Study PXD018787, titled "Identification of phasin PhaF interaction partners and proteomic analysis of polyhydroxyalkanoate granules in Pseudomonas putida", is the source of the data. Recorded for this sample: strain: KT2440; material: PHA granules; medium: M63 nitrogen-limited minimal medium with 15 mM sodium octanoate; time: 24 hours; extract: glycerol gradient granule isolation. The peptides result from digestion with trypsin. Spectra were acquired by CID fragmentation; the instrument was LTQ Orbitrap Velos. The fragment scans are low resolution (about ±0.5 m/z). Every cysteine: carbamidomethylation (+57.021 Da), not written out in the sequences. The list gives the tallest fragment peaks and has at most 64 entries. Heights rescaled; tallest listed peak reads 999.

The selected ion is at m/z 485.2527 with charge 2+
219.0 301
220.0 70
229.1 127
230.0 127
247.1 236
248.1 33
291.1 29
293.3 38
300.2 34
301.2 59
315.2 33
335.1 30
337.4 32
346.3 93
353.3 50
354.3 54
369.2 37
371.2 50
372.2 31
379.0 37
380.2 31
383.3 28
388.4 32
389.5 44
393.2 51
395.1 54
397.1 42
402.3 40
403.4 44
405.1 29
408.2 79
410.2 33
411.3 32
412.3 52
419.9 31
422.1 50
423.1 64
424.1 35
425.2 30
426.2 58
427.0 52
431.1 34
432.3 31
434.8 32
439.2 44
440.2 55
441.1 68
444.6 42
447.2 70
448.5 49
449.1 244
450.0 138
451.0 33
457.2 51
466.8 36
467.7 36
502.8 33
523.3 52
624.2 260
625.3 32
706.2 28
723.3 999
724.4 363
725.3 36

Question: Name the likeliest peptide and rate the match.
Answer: FVVTDFNK
Certainty: 99%
Runners-up: none close

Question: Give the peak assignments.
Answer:
a2+ 219.0
b2-H2O+ 229.1
b2-NH3+ 230.0
b2+ 247.1
b3+ 346.3
y3+ 408.2
b4+ 447.2
y4+ 523.3
y5+ 624.2
y5+ isotope 625.3
y6+ 723.3
y6+ isotope 724.4

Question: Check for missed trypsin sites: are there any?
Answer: No site was missed.

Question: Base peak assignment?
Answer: The ion observed at m/z 723.3 is y6+. It represents the last 6 residues (VTDFNK), charge 1+.